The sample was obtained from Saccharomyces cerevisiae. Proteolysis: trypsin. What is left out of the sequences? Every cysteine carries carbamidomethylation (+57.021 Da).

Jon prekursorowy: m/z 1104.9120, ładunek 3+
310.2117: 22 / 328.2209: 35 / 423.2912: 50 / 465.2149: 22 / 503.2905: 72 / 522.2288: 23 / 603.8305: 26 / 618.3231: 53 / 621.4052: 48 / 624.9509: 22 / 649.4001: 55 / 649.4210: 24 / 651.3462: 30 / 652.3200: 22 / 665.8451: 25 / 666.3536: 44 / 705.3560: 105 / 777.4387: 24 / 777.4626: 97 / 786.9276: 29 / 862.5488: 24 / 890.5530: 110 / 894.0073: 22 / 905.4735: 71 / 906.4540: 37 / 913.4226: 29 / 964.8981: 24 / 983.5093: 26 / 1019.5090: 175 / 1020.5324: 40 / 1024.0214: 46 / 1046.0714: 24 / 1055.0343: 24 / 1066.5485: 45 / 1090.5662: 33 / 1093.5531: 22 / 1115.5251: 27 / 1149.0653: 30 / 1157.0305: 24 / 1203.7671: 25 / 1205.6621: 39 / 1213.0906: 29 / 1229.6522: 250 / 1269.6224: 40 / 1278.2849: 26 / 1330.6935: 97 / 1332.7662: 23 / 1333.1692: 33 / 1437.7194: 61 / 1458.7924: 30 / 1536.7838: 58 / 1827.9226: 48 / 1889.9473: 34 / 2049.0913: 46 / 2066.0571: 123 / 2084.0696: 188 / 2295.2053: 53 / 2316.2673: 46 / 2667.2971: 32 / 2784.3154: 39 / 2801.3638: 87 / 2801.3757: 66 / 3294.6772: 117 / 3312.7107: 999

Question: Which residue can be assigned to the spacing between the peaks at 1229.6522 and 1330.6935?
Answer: The spacing of 101.0413 matches threonine (T), whose residue mass is 101.0477.

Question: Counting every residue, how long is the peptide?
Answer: Number of residues: 30.

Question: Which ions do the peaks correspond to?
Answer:
- 503.29: y4
- 618.32: y5
- 705.36: y6
- 905.47: y8
- 1019.51: y9
- 1229.65: y11
- 1330.69: y12
- 665.85: y12^2+
- 1458.79: y13
- 786.93: y14^2+
- 2801.38: y25
- 328.22: b3
- 649.40: b6
- 777.46: b7
- 890.55: b8
- 1205.66: b11
- 2084.07: b19
- 1827.92: y17-18
- 2784.32: y25-17
- 310.21: b3-18
- 423.29: b4-18
- 1536.78: b14-18
- 983.51: b18-17^2+
- 2066.06: b19-18
- 621.41: a6
- 862.55: a8
- 3312.71: prec

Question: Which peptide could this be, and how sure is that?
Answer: LITIAHQIEDAFDSVSNKTPINSISDLQSR - high

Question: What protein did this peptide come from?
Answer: Regulatory protein SWI4 (SWI4, P25302), residues 912 to 941.

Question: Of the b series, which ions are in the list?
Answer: b3, b6, b7, b8, b11 and b19.

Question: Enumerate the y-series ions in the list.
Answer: y4, y5, y6, y8, y9, y11, y12, y13, y14 and y25.